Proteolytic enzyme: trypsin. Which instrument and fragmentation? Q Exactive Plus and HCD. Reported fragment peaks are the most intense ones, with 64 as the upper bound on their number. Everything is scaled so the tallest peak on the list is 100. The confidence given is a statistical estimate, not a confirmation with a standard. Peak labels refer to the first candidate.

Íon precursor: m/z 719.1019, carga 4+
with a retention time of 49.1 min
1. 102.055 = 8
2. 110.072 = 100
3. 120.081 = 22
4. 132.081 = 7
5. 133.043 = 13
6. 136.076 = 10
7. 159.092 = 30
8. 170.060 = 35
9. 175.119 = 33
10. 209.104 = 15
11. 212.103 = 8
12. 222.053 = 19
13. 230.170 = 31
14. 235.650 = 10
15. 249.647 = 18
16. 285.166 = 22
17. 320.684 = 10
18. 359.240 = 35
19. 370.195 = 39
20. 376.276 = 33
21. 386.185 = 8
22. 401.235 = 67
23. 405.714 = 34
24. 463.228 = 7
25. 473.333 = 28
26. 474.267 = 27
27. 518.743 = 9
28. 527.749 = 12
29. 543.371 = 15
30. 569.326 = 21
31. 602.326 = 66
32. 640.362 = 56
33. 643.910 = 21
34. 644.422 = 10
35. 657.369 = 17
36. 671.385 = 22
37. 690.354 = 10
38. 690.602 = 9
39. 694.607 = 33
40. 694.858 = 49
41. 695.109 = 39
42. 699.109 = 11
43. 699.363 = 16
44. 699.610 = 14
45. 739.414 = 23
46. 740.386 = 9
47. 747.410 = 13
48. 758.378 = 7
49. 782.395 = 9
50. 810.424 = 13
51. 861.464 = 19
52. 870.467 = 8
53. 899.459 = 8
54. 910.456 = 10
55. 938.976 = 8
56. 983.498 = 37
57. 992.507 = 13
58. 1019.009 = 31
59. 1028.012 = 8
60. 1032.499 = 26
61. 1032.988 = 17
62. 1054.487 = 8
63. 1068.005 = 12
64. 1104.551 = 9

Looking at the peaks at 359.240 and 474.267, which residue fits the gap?
A residue mass of 115.027, that of aspartate (D), matches the observed gap of 115.027.

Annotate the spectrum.
ion	m/z
imm E	102.06
imm H	110.07
imm C(cam)	133.04
y1	175.12
internal-AH	209.10
internal-NP	212.10
intact tag	230.17
y3	359.24
y6^2	370.20
b2	401.24
y7^2	405.71
y8^2	463.23
y4	474.27
y9-H2O^2	518.74
y9^2	527.75
b4	569.33
y5	602.33
b5	640.36
parent-H3PO4^4	694.61
parent-H3PO4^4+i	694.86
parent-H3PO4^4+2i	695.11
b12-H3PO4^2	747.41
y7	810.42
b14-H3PO4^2	861.46
b7	899.46
b14^2	910.46
y16-H3PO4^2	938.98
b16-H3PO4^2	983.50
b17-H3PO4^2	1019.01
y9	1054.49
b17^2	1068.01

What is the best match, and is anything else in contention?
[TMT6plex]-GNPAAVC[Carbamidomethyl]LLERT[Phospho]LDEDAHQDIAR
Conf.: 0.99
Could also be: nothing close